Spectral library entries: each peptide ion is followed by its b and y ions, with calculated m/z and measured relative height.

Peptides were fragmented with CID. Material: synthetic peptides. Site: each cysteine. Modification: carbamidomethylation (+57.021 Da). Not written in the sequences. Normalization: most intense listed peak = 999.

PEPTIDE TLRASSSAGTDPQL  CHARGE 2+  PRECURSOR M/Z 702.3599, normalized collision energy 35
260.160: 20 [y2]
357.213: 500 [y3]
371.240: 50 [b3]
442.277: 20 [b4]
472.240: 170 [y4]
524.257: 10 [b11²⁺]
529.309: 50 [b5]
572.783: 40 [b12²⁺]
573.288: 40 [y5]
595.294: 50 [y12²⁺]
616.341: 60 [b6]
630.309: 150 [y6]
636.813: 470 [b13²⁺]
651.836: 10 [y13²⁺]
774.410: 200 [b8]
788.378: 40 [y8]
831.432: 60 [b9]
875.411: 30 [y9]
932.480: 310 [b10]
962.443: 10 [y10]
1033.480: 40 [y11]
1047.506: 999 [b11]
1144.559: 30 [b12]
1189.581: 20 [y12]

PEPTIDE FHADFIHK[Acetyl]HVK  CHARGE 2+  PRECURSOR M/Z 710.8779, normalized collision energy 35
246.181: 30 [y2]
285.135: 500 [b2]
345.706: 20 [y5²⁺]
356.172: 170 [b3]
383.240: 120 [y3]
434.709: 10 [b7²⁺]
471.199: 210 [b4]
475.782: 30 [y7²⁺]
519.761: 20 [b8²⁺]
533.296: 10 [y8²⁺]
553.346: 230 [y4]
568.814: 260 [y9²⁺]
588.291: 360 [b9²⁺]
618.267: 170 [b5]
637.344: 919 [y10²⁺]
637.825: 170 [b10²⁺]
690.405: 440 [y5]
731.351: 260 [b6]
803.489: 210 [y6]
868.410: 200 [b7]
950.557: 470 [y7]
1038.516: 240 [b8]
1065.584: 400 [y8]
1136.621: 999 [y9]
1175.574: 160 [b9]
1273.680: 20 [y10]
1274.643: 80 [b10]

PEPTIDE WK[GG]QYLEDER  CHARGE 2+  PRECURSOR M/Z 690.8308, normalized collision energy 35
304.162: 470 [y2]
412.693: 230 [y6²⁺]
419.188: 110 [y3]
429.224: 240 [b2]
539.254: 10 [b7²⁺]
548.231: 220 [y4]
557.283: 190 [b3]
597.791: 150 [y8²⁺]
603.775: 30 [b8²⁺]
661.315: 250 [y5]
720.346: 60 [b4]
824.378: 400 [y6]
833.430: 110 [b5]
952.437: 999 [y7]
962.473: 90 [b6]
1077.500: 310 [b7]
1194.575: 20 [y8]
1206.543: 40 [b8]